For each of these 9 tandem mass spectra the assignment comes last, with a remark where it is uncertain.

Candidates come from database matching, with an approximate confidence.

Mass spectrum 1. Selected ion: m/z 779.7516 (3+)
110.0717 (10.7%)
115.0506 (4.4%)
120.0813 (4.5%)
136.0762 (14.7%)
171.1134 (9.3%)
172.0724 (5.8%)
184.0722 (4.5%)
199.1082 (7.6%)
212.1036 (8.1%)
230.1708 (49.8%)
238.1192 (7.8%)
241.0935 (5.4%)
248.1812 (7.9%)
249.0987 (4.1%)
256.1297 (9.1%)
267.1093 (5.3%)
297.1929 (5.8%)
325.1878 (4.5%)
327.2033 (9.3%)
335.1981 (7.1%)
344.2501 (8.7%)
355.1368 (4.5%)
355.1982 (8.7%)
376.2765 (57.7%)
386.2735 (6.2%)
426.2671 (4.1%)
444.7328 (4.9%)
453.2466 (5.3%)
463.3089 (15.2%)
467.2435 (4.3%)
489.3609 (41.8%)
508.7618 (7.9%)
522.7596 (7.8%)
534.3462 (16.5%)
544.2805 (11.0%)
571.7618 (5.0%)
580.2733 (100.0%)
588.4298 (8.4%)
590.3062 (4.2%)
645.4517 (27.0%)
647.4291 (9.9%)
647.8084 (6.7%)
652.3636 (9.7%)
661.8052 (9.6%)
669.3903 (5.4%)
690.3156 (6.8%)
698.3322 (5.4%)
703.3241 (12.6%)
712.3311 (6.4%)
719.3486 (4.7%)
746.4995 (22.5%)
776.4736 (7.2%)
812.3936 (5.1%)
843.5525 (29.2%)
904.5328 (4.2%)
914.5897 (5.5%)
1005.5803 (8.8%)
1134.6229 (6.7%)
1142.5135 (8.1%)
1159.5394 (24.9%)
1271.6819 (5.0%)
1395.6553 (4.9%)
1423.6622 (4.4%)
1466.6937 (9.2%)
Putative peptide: [+229.1629]-RGPEC[+57.0215]SQN[+0.9840]YTAPTGVIK[+229.1629]
Probability correct: 0.95
Theoretical neutral mass: 2336.2200 Da
Bonds covered: 12 of 16
Measured neutral mass: 2336.233 Da
Fragment annotation: 136.08 (imm Y); 171.11 (int(PT-CO)); 199.11 (int(PT)); 230.17 (intact tag); 238.12 (int(PTG-H2O)); 256.13 (int(PTG)); 335.20 (b4++); 355.20 (int(PTGV)); 376.28 (y1); 386.27 (b1); 426.27 (b2-NH3); 489.36 (y2); 522.76 (b7++); 571.76 (b8-NH3++); 580.27 (b8++); 588.43 (y3); 645.45 (y4); 652.36 (b4-NH3); 661.81 (b9++); 669.39 (b4); 703.32 (b10-H2O++); 712.33 (b10++); 746.50 (y5); 812.39 (b5-NH3); 843.55 (y6); 914.59 (y7); 1142.51 (b8-NH3); 1159.54 (b8); 1395.66 (a10); 1423.66 (b10)

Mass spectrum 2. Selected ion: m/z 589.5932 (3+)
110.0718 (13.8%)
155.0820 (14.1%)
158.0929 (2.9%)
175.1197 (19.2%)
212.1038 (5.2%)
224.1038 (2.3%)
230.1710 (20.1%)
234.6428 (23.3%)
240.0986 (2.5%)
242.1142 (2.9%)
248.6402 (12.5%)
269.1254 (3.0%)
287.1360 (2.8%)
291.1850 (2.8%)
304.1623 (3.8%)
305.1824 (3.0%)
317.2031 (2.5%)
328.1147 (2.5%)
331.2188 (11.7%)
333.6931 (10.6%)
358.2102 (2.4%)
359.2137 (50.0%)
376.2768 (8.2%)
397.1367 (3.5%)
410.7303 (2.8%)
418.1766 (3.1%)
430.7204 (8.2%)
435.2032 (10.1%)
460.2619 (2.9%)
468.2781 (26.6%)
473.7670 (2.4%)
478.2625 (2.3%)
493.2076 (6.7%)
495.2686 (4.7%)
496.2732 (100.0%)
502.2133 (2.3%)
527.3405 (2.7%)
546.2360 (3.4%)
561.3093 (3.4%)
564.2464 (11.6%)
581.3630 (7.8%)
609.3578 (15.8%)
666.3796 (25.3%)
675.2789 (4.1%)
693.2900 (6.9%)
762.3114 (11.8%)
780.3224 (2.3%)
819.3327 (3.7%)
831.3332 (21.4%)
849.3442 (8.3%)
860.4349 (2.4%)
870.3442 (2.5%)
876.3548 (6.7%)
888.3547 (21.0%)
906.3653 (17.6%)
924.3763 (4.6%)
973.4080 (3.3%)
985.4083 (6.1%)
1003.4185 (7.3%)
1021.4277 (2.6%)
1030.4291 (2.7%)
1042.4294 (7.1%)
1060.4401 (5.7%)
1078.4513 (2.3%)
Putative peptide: [+229.1629]-EHLGPGS[+79.9663]SQ[+0.9840]EMER
Probability correct: 0.60
Alternative assignments: [+229.1629]-EHLGPGSS[+79.9663]Q[+0.9840]EMER (0.40)
The fragments leave the site open.
Measured neutral mass: 1765.758 Da
Fragment annotation (best match): 110.07 (imm H); 155.08 (int(GP)); 158.09 (y1-NH3); 175.12 (y1); 212.10 (int(GPG)); 230.17 (intact tag); 248.64 (b2++); 287.14 (y2-NH3); 304.16 (y2); 305.18 (b3++); 331.22 (a1); 333.69 (b4++); 359.21 (b1); 410.73 (b6++); 418.18 (y3-NH3); 435.20 (y3); 468.28 (a2); 478.26 (b2-H2O); 496.27 (b2); 502.21 (y9-H3PO4++); 546.24 (y4-H2O); 564.25 (y4); 581.36 (a3); 609.36 (b3); 666.38 (b4); 675.28 (y5-H2O); 693.29 (y5); 762.31 (y6-H2O); 780.32 (y6); 849.34 (y7-H3PO4); 906.37 (y8-H3PO4); 1003.42 (y9-H3PO4); 1060.44 (y10-H3PO4)

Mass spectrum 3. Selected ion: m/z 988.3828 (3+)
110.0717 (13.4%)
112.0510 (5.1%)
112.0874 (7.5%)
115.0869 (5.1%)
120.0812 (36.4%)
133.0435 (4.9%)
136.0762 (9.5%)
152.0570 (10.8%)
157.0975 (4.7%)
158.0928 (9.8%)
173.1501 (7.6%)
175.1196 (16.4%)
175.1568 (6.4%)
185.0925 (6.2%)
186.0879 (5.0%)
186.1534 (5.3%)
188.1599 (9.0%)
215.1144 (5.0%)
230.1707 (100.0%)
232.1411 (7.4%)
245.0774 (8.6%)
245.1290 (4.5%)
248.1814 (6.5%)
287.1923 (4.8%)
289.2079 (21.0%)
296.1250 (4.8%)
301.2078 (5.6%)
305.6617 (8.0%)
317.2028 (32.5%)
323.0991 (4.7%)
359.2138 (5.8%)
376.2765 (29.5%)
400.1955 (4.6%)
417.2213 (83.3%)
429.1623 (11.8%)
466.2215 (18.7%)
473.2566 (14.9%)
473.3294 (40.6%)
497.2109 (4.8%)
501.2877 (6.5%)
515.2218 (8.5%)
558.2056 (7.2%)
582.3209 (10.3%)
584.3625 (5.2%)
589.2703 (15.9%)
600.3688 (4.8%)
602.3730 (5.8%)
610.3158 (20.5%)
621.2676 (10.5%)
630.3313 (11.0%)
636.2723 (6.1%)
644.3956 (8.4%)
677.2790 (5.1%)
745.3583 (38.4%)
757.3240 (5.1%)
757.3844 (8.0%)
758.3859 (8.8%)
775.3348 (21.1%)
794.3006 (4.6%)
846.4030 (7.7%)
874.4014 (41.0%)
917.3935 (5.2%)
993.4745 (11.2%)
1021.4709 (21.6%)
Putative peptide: [+229.1629]-SPSEDEFLSC[+57.0215]DS[+79.9663]SS[+79.9663]DRGEGDGQGR
Probability correct: 0.20
Alternative assignments: [+229.1629]-SPSEDEFLS[+79.9663]C[+57.0215]DS[+79.9663]SSDRGEGDGQGR (0.15); [+229.1629]-SPSEDEFLSC[+57.0215]DSS[+79.9663]S[+79.9663]DRGEGDGQGR (0.15); [+229.1629]-SPSEDEFLS[+79.9663]C[+57.0215]DSS[+79.9663]SDRGEGDGQGR (0.15)
The fragments leave the site open.
Measured neutral mass: 2962.127 Da
Fragment annotation (best match): 112.09 (imm R-NH3); 120.08 (imm F); 133.04 (imm C(cam)); 157.10 (int(PS-CO)); 158.09 (y1-NH3); 175.12 (y1); 185.09 (int(PS)); 186.09 (int(GQ)); 215.11 (y2-NH3); 230.17 (intact tag); 232.14 (y2); 245.08 (int(ED)); 289.21 (a1); 317.20 (b1); 400.20 (y4-NH3); 417.22 (y4); 429.16 (int(PSED)); 466.22 (y9++); 501.29 (b3); 515.22 (y5-NH3); 558.21 (int(PSEDE)); 589.27 (y6); 630.33 (b4); 745.36 (b5); 757.32 (y8-H2O); 775.33 (y8); 846.40 (a6); 874.40 (b6); 993.47 (a7); 1021.47 (b7)

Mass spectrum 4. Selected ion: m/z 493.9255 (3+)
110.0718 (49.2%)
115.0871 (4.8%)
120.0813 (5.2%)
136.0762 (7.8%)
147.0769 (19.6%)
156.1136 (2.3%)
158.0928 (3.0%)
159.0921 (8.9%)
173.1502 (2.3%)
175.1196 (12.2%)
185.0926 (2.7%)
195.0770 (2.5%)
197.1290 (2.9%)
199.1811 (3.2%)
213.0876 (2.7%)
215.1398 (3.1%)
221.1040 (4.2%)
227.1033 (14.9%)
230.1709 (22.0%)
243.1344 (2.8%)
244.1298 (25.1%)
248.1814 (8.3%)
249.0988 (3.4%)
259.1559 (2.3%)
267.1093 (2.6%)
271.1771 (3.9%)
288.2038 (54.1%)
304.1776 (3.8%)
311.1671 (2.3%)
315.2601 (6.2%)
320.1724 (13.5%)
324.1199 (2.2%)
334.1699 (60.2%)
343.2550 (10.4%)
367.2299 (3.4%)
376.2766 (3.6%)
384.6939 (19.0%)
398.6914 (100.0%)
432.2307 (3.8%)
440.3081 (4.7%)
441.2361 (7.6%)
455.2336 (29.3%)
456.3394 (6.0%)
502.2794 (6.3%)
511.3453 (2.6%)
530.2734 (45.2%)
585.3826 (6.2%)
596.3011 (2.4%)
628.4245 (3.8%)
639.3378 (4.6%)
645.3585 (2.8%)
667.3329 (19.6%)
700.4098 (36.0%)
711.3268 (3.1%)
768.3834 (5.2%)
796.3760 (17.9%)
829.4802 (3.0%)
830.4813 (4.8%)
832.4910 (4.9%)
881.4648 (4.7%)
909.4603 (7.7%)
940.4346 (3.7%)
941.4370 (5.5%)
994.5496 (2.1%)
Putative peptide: not identified
Measured neutral mass: 1478.755 Da

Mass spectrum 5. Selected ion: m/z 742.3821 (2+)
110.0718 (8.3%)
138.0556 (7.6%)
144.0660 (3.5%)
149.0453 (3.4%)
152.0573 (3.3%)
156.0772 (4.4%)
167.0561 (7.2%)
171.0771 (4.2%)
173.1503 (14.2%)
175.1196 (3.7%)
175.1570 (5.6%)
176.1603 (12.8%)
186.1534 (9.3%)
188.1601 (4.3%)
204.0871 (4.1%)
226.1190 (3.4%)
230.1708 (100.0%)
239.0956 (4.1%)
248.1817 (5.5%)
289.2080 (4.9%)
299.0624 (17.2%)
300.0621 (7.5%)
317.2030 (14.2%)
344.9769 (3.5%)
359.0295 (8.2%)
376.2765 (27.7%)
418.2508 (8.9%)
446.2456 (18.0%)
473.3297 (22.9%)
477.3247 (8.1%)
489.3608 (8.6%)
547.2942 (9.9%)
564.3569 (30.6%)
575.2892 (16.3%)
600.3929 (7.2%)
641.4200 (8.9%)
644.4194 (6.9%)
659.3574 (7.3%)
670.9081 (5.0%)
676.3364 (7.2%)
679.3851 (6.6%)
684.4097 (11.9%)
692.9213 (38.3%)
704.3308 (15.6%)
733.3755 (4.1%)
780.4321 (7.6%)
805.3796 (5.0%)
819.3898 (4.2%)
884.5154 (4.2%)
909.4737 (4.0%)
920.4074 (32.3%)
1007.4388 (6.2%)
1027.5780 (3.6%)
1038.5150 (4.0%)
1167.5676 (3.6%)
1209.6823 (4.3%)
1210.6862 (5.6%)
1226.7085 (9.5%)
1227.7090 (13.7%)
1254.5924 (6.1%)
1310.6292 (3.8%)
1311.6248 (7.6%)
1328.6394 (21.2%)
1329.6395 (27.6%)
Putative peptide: [+229.1629]-SQ[+0.9840]EETDSTK[+229.1629]
Probability correct: 0.99
Theoretical neutral mass: 1482.7455 Da
Bonds covered: 8 of 8
Measured neutral mass: 1482.750 Da
Fragment annotation: 230.17 (intact tag); 289.21 (a1); 317.20 (b1); 376.28 (y1); 418.25 (a2); 446.25 (b2); 477.32 (y2); 547.29 (a3); 564.36 (y3); 575.29 (b3); 676.34 (a4); 679.39 (y4); 704.33 (b4); 733.38 (parent-H2O++); 780.43 (y5); 805.38 (b5); 909.47 (y6); 920.41 (b6); 1007.44 (b7); 1038.52 (y7); 1167.57 (y8)

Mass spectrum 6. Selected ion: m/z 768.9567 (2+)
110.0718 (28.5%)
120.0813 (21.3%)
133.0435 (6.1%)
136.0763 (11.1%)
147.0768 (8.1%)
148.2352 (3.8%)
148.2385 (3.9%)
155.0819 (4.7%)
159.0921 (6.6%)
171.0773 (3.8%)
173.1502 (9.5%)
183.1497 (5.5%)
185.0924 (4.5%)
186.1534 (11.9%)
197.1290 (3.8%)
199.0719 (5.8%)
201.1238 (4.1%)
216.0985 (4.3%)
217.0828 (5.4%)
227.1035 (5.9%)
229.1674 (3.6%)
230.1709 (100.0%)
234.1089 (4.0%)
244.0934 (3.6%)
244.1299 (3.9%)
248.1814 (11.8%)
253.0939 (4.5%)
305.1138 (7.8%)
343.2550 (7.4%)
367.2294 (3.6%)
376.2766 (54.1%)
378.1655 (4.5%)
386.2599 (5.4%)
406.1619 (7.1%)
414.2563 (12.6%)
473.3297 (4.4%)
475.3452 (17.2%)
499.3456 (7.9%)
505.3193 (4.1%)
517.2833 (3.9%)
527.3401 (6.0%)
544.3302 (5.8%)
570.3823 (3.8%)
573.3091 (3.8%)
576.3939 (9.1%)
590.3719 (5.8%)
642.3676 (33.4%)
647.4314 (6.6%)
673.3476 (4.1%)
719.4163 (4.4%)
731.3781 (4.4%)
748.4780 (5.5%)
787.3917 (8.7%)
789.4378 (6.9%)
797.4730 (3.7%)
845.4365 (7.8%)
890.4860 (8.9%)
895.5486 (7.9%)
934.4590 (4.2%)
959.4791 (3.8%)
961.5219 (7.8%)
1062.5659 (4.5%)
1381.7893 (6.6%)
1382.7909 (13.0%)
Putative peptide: [+229.1629]-PSLN[+0.9840]FTATVK[+229.1629]
Probability correct: 0.99
Theoretical neutral mass: 1535.8965 Da
Bonds covered: 8 of 9
Measured neutral mass: 1535.899 Da
Fragment annotation: 120.08 (imm F); 230.17 (intact tag); 376.28 (y1); 386.26 (a2); 414.26 (b2); 475.35 (y2); 499.35 (a3); 527.34 (b3); 576.39 (y3); 642.37 (b4); 647.43 (y4); 748.48 (y5); 789.44 (b5); 890.49 (b6); 895.55 (y6); 961.52 (b7); 1062.57 (b8)

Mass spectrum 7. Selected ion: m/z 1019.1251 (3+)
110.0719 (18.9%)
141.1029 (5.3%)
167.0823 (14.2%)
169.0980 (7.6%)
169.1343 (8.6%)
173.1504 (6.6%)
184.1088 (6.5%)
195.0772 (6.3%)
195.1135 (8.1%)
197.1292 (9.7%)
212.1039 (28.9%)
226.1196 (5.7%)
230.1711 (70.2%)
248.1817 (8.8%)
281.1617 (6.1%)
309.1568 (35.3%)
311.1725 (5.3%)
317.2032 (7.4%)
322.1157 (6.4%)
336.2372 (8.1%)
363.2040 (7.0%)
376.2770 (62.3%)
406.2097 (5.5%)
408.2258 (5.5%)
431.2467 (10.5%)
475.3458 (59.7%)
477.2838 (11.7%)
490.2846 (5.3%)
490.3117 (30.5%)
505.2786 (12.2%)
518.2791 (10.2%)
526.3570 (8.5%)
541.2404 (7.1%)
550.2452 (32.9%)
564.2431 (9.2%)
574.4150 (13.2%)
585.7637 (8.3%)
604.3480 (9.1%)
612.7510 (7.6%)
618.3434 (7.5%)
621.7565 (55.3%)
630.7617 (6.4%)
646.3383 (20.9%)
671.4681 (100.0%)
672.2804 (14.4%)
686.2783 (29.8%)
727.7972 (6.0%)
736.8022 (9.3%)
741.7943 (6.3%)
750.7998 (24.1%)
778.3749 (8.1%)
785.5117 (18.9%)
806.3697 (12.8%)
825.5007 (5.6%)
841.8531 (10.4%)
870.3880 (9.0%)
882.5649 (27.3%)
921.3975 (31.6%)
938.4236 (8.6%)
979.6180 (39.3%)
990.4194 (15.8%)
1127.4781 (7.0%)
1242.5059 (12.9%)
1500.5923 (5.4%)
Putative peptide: [+229.1629]-SNSQC[+57.0215]DS[+79.9663]HDEEIS[+79.9663]PTPPNPVVK[+229.1629]
Probability correct: 0.60
Alternative assignments: [+229.1629]-SNSQC[+57.0215]DS[+79.9663]HDEEISPT[+79.9663]PPNPVVK[+229.1629] (0.40)
The fragments leave the site open.
Measured neutral mass: 3054.353 Da
Fragment annotation (best match): 110.07 (imm H); 169.13 (int(PV-CO)); 184.11 (int(PN-CO)); 195.11 (int(PP)); 197.13 (int(PV)); 212.10 (int(PN)); 230.17 (intact tag); 309.16 (int(PPN)); 311.17 (int(NPV)); 317.20 (b1); 336.24 (y4++); 376.28 (y1); 406.21 (int(PPNP)); 408.23 (int(PNPV)); 431.25 (b2); 475.35 (y2); 490.28 (a3); 490.31 (y7++); 505.28 (int(PPNPV)); 518.28 (b3); 564.24 (b8-H3PO4++); 574.42 (y3); 604.35 (int(PPNPVV)); 618.34 (a4); 621.76 (b9-H3PO4++); 646.34 (b4); 671.47 (y4); 686.28 (b10-H3PO4++); 750.80 (b11-H3PO4++); 778.37 (a5); 785.51 (y5); 806.37 (b5); 882.56 (y6); 921.40 (b6); 979.62 (y7); 990.42 (b7-H3PO4); 1127.48 (b8-H3PO4); 1242.51 (b9-H3PO4); 1500.59 (b11-H3PO4)

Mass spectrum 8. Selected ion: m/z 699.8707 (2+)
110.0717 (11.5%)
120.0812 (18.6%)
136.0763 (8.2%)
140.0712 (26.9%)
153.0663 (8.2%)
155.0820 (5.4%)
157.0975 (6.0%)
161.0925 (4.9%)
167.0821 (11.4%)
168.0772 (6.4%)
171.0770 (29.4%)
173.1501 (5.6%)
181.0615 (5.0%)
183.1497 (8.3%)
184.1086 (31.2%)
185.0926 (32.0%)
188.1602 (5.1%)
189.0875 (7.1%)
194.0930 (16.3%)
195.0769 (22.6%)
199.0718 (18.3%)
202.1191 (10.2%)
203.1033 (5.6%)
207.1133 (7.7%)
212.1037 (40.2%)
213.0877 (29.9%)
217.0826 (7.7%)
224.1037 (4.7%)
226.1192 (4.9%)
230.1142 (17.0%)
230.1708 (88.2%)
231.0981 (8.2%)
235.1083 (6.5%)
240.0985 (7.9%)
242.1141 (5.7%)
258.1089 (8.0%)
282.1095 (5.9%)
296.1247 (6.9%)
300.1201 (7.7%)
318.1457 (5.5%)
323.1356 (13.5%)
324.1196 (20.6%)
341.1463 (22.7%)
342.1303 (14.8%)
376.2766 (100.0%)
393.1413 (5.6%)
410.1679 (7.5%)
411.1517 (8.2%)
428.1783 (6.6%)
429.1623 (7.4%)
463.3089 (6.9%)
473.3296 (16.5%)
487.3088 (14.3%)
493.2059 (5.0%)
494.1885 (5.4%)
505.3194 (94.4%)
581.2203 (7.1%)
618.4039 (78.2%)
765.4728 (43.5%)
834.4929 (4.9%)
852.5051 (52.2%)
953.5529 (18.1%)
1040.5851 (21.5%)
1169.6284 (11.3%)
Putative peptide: unassigned
Measured neutral mass: 1397.727 Da

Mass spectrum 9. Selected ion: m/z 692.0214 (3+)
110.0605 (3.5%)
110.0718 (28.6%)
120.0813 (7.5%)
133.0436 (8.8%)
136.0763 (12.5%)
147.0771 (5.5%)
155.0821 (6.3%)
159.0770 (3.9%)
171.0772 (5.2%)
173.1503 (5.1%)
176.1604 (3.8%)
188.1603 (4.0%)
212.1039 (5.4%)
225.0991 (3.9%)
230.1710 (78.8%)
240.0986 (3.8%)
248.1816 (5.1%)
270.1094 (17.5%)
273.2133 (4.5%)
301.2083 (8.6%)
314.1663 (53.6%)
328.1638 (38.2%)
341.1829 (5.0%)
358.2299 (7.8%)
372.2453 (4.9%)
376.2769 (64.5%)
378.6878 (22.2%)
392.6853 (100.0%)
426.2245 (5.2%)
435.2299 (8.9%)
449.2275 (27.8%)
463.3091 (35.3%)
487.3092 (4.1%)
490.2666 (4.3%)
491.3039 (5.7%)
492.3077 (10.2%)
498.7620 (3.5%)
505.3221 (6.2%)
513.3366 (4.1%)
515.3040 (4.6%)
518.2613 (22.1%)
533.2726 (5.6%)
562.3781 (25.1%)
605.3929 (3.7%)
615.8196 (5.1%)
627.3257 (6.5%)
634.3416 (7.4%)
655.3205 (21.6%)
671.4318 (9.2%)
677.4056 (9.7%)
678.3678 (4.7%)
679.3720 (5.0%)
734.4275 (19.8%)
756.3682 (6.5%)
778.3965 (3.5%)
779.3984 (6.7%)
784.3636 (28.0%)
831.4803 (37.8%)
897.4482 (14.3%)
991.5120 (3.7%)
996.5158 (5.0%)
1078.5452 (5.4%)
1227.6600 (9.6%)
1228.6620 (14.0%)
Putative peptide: [+229.1629]-QC[+57.0215]HELVSC[+57.0215]PGN[+0.9840]VSK[+229.1629]
Probability correct: 0.99
Theoretical neutral mass: 2073.0389 Da
Bonds covered: 13 of 13
Measured neutral mass: 2073.042 Da
Fragment annotation: 110.07 (imm H); 133.04 (imm C(cam)); 155.08 (int(PG)); 230.17 (intact tag); 270.11 (int(PGN[+0.9840])); 328.16 (b3++); 358.23 (b1); 376.28 (y1); 392.69 (b4++); 449.23 (b5++); 463.31 (y2); 490.27 (a2); 498.76 (b6++); 518.26 (b2); 533.27 (b7-H2O++); 562.38 (y3); 627.33 (a3); 655.32 (b3); 677.41 (y4); 734.43 (y5); 756.37 (a4); 784.36 (b4); 831.48 (y6); 897.45 (b5); 991.51 (y7); 996.52 (b6); 1078.55 (y8)

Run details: Species of origin: Mus musculus.